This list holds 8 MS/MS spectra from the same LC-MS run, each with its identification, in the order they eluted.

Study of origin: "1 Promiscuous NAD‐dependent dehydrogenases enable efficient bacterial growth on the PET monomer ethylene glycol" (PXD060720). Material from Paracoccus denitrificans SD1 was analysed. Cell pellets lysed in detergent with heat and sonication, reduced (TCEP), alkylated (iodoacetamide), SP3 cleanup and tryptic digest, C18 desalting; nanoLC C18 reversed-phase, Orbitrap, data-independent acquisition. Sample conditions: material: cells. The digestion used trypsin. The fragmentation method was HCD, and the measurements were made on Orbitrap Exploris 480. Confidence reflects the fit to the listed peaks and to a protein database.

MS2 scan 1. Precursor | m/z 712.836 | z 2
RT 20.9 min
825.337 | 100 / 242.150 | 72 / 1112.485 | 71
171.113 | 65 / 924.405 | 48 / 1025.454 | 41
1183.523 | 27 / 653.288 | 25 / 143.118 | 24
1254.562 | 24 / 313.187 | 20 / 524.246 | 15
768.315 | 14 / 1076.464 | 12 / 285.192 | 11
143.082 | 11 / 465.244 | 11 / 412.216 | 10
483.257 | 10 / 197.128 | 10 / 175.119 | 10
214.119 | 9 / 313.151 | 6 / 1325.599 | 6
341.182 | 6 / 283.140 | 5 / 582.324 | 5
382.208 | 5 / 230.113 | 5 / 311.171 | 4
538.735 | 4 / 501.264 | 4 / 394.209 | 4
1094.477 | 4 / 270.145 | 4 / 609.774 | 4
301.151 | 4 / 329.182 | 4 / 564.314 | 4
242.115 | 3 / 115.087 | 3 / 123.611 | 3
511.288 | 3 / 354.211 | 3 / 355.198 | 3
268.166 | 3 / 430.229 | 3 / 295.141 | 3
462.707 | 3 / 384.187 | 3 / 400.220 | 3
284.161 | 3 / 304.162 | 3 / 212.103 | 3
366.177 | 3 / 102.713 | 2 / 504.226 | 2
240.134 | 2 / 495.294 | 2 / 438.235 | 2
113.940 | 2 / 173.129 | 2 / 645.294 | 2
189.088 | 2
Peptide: VAAASTVGDEGYER [0.99]
Modifications: none
Explained peaks: int. AA-CO = 115.087; int. AA = 143.082; a2 = 143.118; b2 = 171.113; y1 = 175.119; int. ST = 189.088; int. AAS-H2O = 212.103; int. AAA = 214.119; int. AAS = 230.113; b3 = 242.150; a4 = 285.192; int. AAAS = 301.151; y2 = 304.162; b4 = 313.187; b5-H2O = 382.208; b5 = 400.220; y8 2+ = 462.707; b6-H2O = 483.257; b6 = 501.264; y9-H2O 2+ = 504.226; y4 = 524.246; b7-H2O = 582.324; y5 = 653.288; y6 = 768.315; y7 = 825.337; y8 = 924.405; y9 = 1025.454; y10-H2O = 1094.477; y10 = 1112.485; y11 = 1183.523; y12 = 1254.562; y13 = 1325.599

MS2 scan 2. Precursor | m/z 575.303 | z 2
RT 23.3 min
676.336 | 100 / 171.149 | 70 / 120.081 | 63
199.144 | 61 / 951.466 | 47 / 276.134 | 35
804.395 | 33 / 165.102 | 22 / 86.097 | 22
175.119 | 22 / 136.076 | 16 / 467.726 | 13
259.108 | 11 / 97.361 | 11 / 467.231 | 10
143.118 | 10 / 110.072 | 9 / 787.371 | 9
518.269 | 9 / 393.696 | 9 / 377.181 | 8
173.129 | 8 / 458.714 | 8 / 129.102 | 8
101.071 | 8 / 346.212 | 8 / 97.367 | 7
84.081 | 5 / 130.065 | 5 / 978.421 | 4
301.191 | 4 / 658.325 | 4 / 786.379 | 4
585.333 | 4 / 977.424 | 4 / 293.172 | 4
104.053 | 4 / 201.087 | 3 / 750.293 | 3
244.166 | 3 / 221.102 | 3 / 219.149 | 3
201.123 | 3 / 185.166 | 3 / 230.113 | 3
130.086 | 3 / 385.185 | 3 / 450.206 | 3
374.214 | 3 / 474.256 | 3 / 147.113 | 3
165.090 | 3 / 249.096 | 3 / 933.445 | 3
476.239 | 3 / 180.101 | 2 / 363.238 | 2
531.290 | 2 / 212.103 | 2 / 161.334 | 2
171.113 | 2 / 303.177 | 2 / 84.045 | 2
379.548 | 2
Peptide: VVFQTGGSAGAR [0.99]
Modifications: none
Explained peaks: imm Q-NH3 = 84.045; imm Q = 101.071; imm F = 120.081; a2 = 171.149; y1 = 175.119; b2 = 199.144; int. QT-H2O = 212.103; int. QT = 230.113; int. FQ = 276.134; y3 = 303.177; b3 = 346.212; y4 = 374.214; int. FQT = 377.181; y9-H2O 2+ = 393.696; y10-H2O 2+ = 467.231; y10-NH3 2+ = 467.726; y10 2+ = 476.239; y6 = 518.269; y8-H2O = 658.325; y8 = 676.336; y9-H2O = 786.379; y9-NH3 = 787.371; y9 = 804.395; y10-H2O = 933.445; y10 = 951.466

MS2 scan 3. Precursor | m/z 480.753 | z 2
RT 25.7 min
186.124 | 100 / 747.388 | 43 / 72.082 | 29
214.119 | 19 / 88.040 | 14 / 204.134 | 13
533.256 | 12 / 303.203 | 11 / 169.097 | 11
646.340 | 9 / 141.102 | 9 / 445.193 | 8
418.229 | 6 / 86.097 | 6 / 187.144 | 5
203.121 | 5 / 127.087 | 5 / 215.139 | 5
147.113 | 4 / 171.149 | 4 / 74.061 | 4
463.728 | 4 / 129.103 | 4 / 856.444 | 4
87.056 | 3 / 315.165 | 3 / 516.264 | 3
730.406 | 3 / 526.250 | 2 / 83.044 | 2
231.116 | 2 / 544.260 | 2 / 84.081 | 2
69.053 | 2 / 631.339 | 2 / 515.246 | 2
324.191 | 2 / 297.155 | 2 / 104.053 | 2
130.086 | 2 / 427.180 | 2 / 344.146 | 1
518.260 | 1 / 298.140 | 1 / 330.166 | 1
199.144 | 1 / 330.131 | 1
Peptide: NVTIDDVGK [0.99]
Modifications: none
Explained peaks: imm V = 72.082; imm T = 74.061; imm K-NH3 = 84.081; imm L/I = 86.097; a1 = 87.056; imm D = 88.040; y1-H2O = 129.103; y1-NH3 = 130.086; y1 = 147.113; a2 = 186.124; int. TI-CO = 187.144; y2 = 204.134; b2 = 214.119; int. TI = 215.139; b3-H2O = 297.155; b3-NH3 = 298.140; y3 = 303.203; b3 = 315.165; int. DDV = 330.131; int. TID = 330.166; int. IDD = 344.146; y4 = 418.229; int. TIDD = 445.193; y5-H2O = 515.246; b5-NH3 = 526.250; y5 = 533.256; y6 = 646.340; y7 = 747.388

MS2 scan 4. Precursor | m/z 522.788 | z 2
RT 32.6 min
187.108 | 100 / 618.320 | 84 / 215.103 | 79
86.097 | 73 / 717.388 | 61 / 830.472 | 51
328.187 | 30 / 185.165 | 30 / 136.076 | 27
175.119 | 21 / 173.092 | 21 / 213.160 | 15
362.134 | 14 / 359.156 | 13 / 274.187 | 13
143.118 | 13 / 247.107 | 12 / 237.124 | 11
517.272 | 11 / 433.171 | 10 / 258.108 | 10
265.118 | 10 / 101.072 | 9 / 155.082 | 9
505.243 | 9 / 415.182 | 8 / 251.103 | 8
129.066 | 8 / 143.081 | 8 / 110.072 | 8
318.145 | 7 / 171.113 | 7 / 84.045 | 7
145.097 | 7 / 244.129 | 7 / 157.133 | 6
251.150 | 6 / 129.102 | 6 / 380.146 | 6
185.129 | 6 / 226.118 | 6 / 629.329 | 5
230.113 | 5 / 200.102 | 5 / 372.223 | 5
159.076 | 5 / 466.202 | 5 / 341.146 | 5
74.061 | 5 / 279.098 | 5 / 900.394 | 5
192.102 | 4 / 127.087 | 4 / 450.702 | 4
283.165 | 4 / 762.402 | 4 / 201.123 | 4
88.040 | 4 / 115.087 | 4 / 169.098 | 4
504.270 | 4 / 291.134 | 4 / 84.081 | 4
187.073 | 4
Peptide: DVLVTNEVR [0.99]
Modifications: none
Explained peaks: imm T = 74.061; imm E-H2O = 84.045; imm L/I = 86.097; a1 = 88.040; y1 = 175.119; int. VL-CO = 185.165; a2 = 187.108; int. VT = 201.123; int. VL = 213.160; b2 = 215.103; y2 = 274.187; b3 = 328.187; y4 = 517.272; y5 = 618.320; y6 = 717.388; y7 = 830.472

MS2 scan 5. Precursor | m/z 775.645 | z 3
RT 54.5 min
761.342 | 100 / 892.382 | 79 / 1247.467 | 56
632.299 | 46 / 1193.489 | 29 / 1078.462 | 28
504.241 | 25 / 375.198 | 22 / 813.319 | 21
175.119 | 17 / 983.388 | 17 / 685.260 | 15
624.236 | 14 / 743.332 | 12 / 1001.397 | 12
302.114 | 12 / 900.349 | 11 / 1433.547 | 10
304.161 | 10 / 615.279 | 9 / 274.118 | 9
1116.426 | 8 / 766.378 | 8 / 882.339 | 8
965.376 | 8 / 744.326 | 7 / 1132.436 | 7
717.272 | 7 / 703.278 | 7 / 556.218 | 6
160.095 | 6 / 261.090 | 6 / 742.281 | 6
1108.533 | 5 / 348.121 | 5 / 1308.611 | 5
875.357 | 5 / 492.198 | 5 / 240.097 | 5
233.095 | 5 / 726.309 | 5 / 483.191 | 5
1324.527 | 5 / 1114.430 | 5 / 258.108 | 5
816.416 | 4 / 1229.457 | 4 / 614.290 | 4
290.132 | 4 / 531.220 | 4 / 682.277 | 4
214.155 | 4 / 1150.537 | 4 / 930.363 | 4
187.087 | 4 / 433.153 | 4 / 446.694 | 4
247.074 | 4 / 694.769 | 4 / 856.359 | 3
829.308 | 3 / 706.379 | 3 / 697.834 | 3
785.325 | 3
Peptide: MGETHEGASTMDWMEQEAER [0.98]
Modifications: none
Explained peaks: y1 = 175.119; int. TM = 233.095; int. EQ-H2O = 240.097; int. MD = 247.074; int. EQ = 258.108; int. ME = 261.090; int. DW-CO = 274.118; int. DW = 302.114; y2 = 304.161; int. TMD = 348.121; y3 = 375.198; int. MDW = 433.153; y7 2+ = 446.694; b10-H2O 2+ = 492.198; y4 = 504.241; y8-NH3 2+ = 531.220; b5 = 556.218; y5-H2O = 614.290; b12 2+ = 624.236; y5 = 632.299; b6 = 685.260; b13 2+ = 717.272; b7 = 742.281; y6-H2O = 743.332; y6 = 761.342; a8 = 785.325; b8 = 813.319; y7-NH3 = 875.357; b9-H2O = 882.339; y7 = 892.382; b9 = 900.349; b10-H2O = 983.388; b10 = 1001.397; y8 = 1078.462; b11-H2O = 1114.430; b11 = 1132.436; y9 = 1193.489; b12-H2O = 1229.457; b12 = 1247.467; y10 = 1324.527; b13 = 1433.547

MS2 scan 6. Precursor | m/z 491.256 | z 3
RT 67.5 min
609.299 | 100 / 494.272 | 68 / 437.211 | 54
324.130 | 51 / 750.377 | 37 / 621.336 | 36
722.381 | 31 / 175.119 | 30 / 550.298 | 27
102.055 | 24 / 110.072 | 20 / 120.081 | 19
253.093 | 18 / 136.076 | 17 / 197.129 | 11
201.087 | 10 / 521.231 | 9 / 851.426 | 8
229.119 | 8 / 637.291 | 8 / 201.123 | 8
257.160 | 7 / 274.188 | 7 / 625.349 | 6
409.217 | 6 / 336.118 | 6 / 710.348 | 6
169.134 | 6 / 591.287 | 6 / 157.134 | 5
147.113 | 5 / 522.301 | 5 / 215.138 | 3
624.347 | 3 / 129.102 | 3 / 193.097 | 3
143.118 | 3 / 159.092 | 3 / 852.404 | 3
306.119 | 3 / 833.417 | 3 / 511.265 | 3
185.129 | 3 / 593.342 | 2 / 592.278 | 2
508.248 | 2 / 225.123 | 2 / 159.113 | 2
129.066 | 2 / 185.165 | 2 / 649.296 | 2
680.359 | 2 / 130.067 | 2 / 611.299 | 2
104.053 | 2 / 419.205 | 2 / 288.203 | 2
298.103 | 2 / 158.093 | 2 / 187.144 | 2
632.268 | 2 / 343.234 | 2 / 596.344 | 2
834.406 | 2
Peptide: DHAIIAEIDGYVR [0.99]
Modifications: none
Explained peaks: imm E = 102.055; imm H = 110.072; imm Y = 136.076; int. AI-CO = 157.134; y1-NH3 = 158.093; y1 = 175.119; int. AI = 185.129; int. AE = 201.087; int. ID-CO = 201.123; int. ID = 229.119; b2 = 253.093; y2-NH3 = 257.160; y2 = 274.188; b3-H2O = 306.119; b3 = 324.130; int. DGY = 336.118; a4 = 409.217; b4-H2O = 419.205; b4 = 437.211; y4 = 494.272; a5 = 522.301; b5 = 550.298; y5-H2O = 591.287; y5-NH3 = 592.278; a6 = 593.342; y5 = 609.299; b6 = 621.336; y6 = 722.381; b7 = 750.377; y7-H2O = 833.417; y7-NH3 = 834.406; y7 = 851.426

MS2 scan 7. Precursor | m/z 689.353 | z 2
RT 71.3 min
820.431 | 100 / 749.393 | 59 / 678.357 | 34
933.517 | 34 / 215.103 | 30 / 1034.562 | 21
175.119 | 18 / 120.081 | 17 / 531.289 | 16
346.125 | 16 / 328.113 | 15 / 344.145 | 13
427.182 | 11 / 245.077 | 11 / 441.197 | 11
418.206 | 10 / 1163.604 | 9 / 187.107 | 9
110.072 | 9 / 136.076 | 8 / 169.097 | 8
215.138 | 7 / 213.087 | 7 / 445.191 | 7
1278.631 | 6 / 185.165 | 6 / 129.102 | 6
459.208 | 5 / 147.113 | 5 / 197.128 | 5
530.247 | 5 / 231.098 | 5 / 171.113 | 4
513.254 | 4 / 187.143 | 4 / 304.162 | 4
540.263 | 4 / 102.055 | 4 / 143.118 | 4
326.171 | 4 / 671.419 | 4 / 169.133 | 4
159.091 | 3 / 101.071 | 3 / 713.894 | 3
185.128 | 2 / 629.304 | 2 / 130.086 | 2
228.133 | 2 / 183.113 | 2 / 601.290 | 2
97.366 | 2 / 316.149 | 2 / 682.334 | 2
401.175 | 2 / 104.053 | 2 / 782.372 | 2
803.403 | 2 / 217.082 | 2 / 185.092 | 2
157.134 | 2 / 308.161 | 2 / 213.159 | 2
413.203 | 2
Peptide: VDETLAAFINER [0.99]
Modifications: none
Explained peaks: imm E = 102.055; imm F = 120.081; int. LA-CO = 157.134; y1 = 175.119; int. LA = 185.128; a2 = 187.107; int. TL-CO = 187.143; int. TL-H2O = 197.128; int. ET-H2O = 213.087; b2 = 215.103; int. TL = 215.138; int. DE-CO = 217.082; int. IN = 228.133; int. ET = 231.098; int. DE = 245.077; y2 = 304.162; a3 = 316.149; int. DET-H2O = 328.113; b3 = 344.145; int. DET = 346.125; y3-NH3 = 401.175; y3 = 418.206; b4-H2O = 427.182; b4 = 445.191; int. DETL = 459.208; y4 = 531.289; b5-H2O = 540.263; y5 = 678.357; b7-H2O = 682.334; y6 = 749.393; y7-NH3 = 803.403; y7 = 820.431; y8 = 933.517; y9 = 1034.562; y10 = 1163.604; y11 = 1278.631

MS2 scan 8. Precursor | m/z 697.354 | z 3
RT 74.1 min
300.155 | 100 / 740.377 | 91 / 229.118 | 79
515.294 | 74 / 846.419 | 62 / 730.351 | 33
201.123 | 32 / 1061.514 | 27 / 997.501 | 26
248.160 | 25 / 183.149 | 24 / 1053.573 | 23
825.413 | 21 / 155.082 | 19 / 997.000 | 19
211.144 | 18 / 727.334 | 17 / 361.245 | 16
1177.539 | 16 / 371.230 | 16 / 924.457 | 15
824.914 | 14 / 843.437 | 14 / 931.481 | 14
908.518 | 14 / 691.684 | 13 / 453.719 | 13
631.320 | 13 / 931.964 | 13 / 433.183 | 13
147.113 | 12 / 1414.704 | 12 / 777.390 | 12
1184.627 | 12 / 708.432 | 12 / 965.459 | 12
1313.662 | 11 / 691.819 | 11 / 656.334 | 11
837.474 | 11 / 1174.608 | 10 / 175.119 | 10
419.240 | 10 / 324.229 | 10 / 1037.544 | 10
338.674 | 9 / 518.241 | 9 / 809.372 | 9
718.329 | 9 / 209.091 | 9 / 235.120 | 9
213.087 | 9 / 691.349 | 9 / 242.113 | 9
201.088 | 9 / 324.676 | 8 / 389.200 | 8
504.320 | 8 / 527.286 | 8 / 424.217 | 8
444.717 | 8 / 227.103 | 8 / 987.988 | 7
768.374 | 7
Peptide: VEAVPDPAHLHFFDPVSGR [0.99]
Modifications: none
Explained peaks: y1 = 175.119; int. EA = 201.088; a2 = 201.123; int. PD = 213.087; b2 = 229.118; b3 = 300.155; y7 2+ = 389.200; int. PAHL = 419.240; y5 = 515.294; int. PDPAHL = 631.320; y11 2+ = 656.334; parent-H2O 3+ = 691.349; parent-NH3 3+ = 691.684; y13 2+ = 740.377; y7 = 777.390; y15 2+ = 846.419; y8 = 924.457; y9 = 1061.514; y10 = 1174.608; b12 = 1313.662
Likely interfering peptide: PGSVTPHTEFEAEAYILTK, charge 3, m/z 697.35; its peaks: y1 = 147.113; b2 = 155.082; b3 = 242.113; y2 = 248.160; y3 = 361.245; y6 = 708.432; y7 = 837.474; y10 = 1184.627; y12 = 1414.704